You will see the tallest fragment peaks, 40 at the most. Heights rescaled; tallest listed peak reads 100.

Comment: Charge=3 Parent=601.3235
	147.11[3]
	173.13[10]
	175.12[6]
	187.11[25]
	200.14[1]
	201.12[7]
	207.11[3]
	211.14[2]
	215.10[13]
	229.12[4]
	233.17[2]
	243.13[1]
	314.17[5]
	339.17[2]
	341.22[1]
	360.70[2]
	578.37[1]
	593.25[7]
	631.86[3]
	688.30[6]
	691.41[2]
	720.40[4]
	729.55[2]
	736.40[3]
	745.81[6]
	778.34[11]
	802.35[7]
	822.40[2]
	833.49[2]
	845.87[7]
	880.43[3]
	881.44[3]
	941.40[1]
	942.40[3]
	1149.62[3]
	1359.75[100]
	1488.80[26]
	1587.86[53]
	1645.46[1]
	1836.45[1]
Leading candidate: DVVEPLLRPQW(+31.99)YVR - 85%
Modifications: dioxidation on W11
Monoisotopic mass: 1800.9523 Da
Error: -2.0 ppm
Cleavages seen: 7 of 13
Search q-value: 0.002
Protein match: Valine--tRNA ligase (Vars1, Q9Z1Q9)
Neutral mass: 1800.949 Da
Residues the ladder does not order: D1-V2, L7-R8, P9-V13
Annotation:
| m/z | ion |
|---|---|
| 175.12 | y1 |
| 187.11 | a2 |
| 201.12 | internal-VE-CO |
| 211.14 | internal-PL |
| 215.10 | b2 |
| 229.12 | internal-VE |
| 314.17 | b3 |
| 631.86 | y9^2 |
| 736.40 | y11-NH3^2 |
| 880.43 | y6 |
| 1149.62 | y8 |
| 1359.75 | y10 |
| 1488.80 | y11 |
| 1587.86 | y12 |

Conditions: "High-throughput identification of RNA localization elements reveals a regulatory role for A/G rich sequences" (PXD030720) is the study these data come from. Taxonomy: Mus musculus. The study identifies RNA sequence elements in mouse 3′ UTRs that direct transcripts to neurites, using a massively parallel reporter assay in neuronal cell lines. Proteins binding the identified localization elements were found by pull-down with desthiobiotinylated RNA probes from lysates of differentiated CAD or N2a cells, followed by LC-MS/MS. Experimental condition: material: RNA pull-down eluate from differentiated neuronal cell lysate; extract: desthiobiotinylated RNA affinity purification. Enzyme: trypsin. Instrument used: Q Exactive HF. The software merged each recognised isotope cluster into one peak at charge 1.